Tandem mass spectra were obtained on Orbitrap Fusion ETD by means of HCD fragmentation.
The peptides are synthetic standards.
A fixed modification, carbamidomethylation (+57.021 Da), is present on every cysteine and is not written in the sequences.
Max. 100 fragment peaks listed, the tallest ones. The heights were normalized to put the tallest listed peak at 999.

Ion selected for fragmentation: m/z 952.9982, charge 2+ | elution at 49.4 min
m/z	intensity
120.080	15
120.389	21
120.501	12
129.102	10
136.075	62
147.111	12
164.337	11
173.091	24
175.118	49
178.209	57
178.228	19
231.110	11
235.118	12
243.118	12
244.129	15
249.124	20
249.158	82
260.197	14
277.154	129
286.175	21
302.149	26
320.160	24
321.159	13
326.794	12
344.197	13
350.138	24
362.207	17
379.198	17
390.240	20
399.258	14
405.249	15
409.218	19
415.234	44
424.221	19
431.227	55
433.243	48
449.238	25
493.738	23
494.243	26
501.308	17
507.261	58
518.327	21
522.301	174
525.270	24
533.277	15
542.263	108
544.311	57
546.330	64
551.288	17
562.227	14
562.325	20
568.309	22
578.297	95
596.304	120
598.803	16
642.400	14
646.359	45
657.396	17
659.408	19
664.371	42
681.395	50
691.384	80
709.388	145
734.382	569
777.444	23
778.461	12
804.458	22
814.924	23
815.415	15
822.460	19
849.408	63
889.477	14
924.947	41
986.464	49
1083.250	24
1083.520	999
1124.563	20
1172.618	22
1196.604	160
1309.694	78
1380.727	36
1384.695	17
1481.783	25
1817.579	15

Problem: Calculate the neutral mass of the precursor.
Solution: Take the m/z, subtract 1.00728, multiply what remains by 2, and you get 1903.982 Da.

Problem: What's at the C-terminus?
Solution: The residue is arginine (R).

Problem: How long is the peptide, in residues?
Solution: Number of residues: 16.

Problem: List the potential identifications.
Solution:
* YLFTALLPHDPDLAYR	0.99

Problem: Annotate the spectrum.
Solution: 175.12 y_1; 409.22 y_3; 522.30 y_4; 734.38 y_6; 849.41 y_7; 986.46 y_8; 493.74 y_8²⁺; 1083.52 y_9; 542.26 y_9²⁺; 1196.60 y_10; 598.80 y_10²⁺; 1309.69 y_11; 1380.73 y_12; 1481.78 y_13; 814.92 y_14²⁺; 277.15 b_2; 424.22 b_3; 525.27 b_4; 596.30 b_5; 709.39 b_6; 321.16 y_2-NH3; 507.26 b_4-H2O; 578.30 b_5-H2O; 691.38 b_6-H2O; 804.46 b_7-H2O; 249.16 a_2; 568.31 a_5; 681.40 a_6; 173.09 internal TA; 231.11 internal FT-H2O; 235.12 internal PH; 249.12 internal FT; 286.18 internal TAL; 302.15 internal FTA-H2O; 320.16 internal FTA; 344.20 internal LFT-H2O; 362.21 internal LFT; 399.26 internal TALL; 433.24 internal LFTA; 562.23 internal PHDPD; 120.08 Imm-F; 136.08 Imm-Y; 494.24 y_8²⁺ 13C; 815.42 y_14²⁺ 13C